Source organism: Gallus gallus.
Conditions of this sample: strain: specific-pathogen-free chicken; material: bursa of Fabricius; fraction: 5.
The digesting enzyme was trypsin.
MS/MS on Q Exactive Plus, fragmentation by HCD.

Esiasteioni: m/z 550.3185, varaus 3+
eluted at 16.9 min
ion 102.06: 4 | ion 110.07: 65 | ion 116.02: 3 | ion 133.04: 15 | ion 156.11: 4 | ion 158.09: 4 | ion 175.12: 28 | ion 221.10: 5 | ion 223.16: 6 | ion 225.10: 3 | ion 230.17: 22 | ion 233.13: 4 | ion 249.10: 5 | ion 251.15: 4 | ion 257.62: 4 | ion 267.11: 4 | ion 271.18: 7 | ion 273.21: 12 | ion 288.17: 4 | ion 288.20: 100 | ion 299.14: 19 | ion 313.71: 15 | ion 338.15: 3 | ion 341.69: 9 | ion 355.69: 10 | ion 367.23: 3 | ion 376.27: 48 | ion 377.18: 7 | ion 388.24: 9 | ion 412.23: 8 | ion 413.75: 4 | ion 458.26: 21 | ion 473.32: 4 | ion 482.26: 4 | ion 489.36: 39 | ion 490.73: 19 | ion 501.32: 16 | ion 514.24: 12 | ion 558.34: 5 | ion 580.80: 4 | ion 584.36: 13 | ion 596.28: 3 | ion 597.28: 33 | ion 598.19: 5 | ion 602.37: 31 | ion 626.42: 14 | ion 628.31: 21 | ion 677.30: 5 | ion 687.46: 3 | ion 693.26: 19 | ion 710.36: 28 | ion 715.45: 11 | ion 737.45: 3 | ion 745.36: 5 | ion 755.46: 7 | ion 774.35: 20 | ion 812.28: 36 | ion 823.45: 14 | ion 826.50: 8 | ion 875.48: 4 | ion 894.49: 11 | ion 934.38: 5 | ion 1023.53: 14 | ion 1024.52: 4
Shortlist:
#1 [TMT6plex]-HDDLLAEHIK[TMT6plex] (prob. 0.99)
Molecular formula: C68[13C]8H123N17[15N]2O21
Calculated mass: 1647.9350 Da
Cleavages seen: 9 of 9
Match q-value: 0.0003
Protein match: Integrator complex subunit 3 (INTS3, A0A8V1AI04)
Position in protein: 902-911
Taxon: Gallus gallus
Observed mass: 1647.934 Da
Order taken from the database: none
Matched peaks: 102.06 [imm. E] | 110.07 [imm. H] | 230.17 [whole tag] | 299.14 [b3²⁺] | 313.71 [y3²⁺] | 338.15 [internal-AEH] | 355.69 [b4²⁺] | 367.23 [b1] | 376.27 [y1] | 412.23 [b5²⁺] | 413.75 [y5²⁺] | 482.26 [b2] | 489.36 [y2] | 580.80 [b8²⁺] | 597.28 [b3] | 626.42 [y3] | 710.36 [b4] | 737.45 [y4-H2O] | 755.46 [y4] | 823.45 [b5] | 826.50 [y5] | 894.49 [b6] | 1023.53 [b7]